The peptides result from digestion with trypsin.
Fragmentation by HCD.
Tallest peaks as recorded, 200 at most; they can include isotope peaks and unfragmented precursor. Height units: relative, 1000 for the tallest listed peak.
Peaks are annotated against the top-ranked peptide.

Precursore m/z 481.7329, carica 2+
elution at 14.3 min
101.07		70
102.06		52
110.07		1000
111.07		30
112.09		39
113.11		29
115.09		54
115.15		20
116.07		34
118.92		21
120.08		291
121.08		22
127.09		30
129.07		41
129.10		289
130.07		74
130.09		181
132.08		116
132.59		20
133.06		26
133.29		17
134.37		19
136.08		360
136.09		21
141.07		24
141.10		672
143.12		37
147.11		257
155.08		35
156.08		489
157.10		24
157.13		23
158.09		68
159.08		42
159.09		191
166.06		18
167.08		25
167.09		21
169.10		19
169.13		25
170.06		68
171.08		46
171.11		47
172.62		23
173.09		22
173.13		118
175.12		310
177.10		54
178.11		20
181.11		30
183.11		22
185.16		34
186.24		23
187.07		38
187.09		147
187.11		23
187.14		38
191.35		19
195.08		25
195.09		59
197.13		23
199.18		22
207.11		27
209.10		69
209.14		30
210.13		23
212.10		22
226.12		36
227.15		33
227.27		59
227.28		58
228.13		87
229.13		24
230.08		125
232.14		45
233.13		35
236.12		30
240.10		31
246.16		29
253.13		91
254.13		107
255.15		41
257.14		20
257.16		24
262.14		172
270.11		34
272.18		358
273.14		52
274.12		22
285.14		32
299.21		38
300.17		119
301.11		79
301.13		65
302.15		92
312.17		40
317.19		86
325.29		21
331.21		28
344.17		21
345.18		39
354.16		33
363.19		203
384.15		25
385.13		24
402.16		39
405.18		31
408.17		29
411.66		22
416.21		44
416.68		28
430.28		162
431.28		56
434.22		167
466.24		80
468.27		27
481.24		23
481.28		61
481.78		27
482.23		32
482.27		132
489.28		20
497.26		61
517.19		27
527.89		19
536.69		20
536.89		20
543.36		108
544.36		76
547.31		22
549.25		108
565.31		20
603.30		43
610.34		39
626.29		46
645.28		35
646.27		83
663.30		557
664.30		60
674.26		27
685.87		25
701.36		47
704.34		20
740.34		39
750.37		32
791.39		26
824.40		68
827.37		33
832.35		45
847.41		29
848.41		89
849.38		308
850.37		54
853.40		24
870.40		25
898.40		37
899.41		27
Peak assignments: 129.10 -> y1-H2O; 130.09 -> y1-NH3; 147.11 -> y1; 159.09 -> immonium W; 209.10 -> y4-NH3++; 262.14 -> y2; 272.18 -> a2; 300.17 -> b2; 301.11 -> int(NDA); 345.18 -> y3-H2O; 363.19 -> y3; 402.16 -> int(NDAT); 416.21 -> y4-H2O; 416.68 -> y7-NH3++; 434.22 -> y4; 549.25 -> y5; 645.28 -> y6-H2O; 646.27 -> y6-NH3; 663.30 -> y6; 664.30 -> y6 isotope; 832.35 -> y7-NH3; 849.38 -> y7
Ranking:
1) LWNDATDK | 0.99
Modifications: none
Elemental formula: C42H63N11O15
Calculated monoisotopic mass: 961.4505 Da
Precursor error: +0.8 ppm
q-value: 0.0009
Neutral mass: 961.451 Da
Termini: one end was not made by the enzyme